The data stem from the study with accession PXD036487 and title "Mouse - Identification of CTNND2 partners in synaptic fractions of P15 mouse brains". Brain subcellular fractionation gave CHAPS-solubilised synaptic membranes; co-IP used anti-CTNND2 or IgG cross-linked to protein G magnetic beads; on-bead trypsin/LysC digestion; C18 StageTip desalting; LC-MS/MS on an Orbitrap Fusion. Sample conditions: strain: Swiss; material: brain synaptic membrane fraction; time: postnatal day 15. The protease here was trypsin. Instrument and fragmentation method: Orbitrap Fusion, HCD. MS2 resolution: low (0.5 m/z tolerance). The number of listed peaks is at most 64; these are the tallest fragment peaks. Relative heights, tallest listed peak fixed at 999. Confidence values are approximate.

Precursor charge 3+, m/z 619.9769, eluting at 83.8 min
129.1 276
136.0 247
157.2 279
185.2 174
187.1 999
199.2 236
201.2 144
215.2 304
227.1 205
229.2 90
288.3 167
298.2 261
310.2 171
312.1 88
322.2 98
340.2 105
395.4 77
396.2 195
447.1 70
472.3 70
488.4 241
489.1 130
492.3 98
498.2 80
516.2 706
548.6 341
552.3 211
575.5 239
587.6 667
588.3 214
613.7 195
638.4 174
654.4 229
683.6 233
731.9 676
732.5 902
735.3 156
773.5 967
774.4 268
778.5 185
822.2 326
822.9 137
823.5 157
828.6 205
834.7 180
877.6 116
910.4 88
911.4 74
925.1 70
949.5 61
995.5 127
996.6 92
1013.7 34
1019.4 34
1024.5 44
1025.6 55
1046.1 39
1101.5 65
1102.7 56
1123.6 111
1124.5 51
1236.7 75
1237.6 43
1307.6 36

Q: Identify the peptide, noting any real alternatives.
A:
  DVT[Phospho]PEIQFLSRPTFK - 99%

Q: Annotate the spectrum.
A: [(129.1, "y1-H2O"), (187.1, "a2"), (215.2, "b2"), (298.2, "b3-H3PO4"), (396.2, "b3"), (488.4, "y12^3"), (492.3, "y4"), (498.2, "y8^2"), (516.2, "y13-H3PO4^3"), (548.6, "y13^3"), (587.6, "prec-H3PO4^3"), (683.6, "y11^2 or b12-H3PO4^2"), (731.9, "y12^2"), (732.5, "b12^2"), (735.3, "b6 or y6"), (773.5, "y13-H3PO4^2"), (822.2, "y13^2"), (995.5, "y8"), (996.6, "y8 isotope"), (1025.6, "b9-H3PO4"), (1123.6, "y9 or b9"), (1236.7, "y10"), (1237.6, "y10 isotope")]

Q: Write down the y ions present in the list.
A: y4, y8, y10, y12 and y13.

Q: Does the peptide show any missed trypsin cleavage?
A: There are none.

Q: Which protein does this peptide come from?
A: Cadherin-7 (Cdh7, Q8BM92), residues 685 to 699.